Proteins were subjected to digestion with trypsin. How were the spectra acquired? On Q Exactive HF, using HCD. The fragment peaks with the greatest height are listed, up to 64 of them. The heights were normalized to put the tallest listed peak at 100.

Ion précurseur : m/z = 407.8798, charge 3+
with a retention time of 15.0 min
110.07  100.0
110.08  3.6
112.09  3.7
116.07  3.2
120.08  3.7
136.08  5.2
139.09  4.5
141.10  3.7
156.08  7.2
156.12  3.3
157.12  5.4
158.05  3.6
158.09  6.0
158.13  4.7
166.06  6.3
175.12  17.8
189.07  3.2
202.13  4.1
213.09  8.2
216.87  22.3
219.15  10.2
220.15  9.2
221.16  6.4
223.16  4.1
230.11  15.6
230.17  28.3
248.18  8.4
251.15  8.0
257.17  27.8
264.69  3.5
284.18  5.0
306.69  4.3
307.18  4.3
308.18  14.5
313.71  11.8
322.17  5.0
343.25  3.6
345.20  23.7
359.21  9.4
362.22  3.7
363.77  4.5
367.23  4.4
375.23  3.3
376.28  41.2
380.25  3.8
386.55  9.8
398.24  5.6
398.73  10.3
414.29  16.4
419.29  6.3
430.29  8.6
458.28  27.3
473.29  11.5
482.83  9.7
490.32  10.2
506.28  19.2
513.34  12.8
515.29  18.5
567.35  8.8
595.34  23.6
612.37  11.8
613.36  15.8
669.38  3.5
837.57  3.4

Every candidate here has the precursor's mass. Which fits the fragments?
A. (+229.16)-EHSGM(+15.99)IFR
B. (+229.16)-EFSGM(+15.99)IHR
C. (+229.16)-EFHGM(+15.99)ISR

(+229.16)-EFHGM(+15.99)ISR, candidate C.

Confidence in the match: 0.95
Annotated peaks: 110.07 -> immonium H, 112.09 -> immonium R-NH3, 120.08 -> immonium F, 158.09 -> y1-NH3, 175.12 -> y1, 230.17 -> cleaved tag, 322.17 -> b3^2, 359.21 -> b1, 375.23 -> y3, 386.55 -> parent-CH4SO^3, 506.28 -> b2, 515.29 -> y5-CH4SO